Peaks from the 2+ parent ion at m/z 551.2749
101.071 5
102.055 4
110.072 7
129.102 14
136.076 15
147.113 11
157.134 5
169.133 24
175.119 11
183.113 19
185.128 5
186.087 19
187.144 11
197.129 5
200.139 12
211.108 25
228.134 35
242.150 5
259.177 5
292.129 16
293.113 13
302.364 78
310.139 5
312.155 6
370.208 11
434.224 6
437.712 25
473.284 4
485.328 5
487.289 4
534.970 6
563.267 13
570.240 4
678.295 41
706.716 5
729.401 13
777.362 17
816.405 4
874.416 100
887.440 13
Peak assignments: 147.113 [y1 +K] | 434.224 [y4 +Q[Deamidated]SA] | 563.267 [y5 +E] | 678.295 [y6 +D] | 777.362 [y7 +V] | 874.416 [y8 +P] | 437.712 [y8 2+] | 228.134 [b2 +IN] | 129.102 [y1-H2O] | 211.108 [b2-NH3] | 200.139 [a2] | 169.133 [int PV-CO] | 197.129 [int PV] | 312.155 [int PVD] | 570.240 [int PVDEQ[Deamidated]] | 102.055 [imm E]
Leading candidate: INPVDEQ[Deamidated]SAK
Certainty: fairly confident, 95%
Not ruled out: nothing close
Formula: C46H76N12O19
Error: +0.3 ppm
Share of listed intensity explained: 55%
Cleavages seen: 6 of 9

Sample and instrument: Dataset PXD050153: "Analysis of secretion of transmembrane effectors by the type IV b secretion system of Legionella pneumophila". Sample from Legionella pneumophila. Protease for the digest: trypsin. How were the spectra acquired? On Q Exactive, using HCD.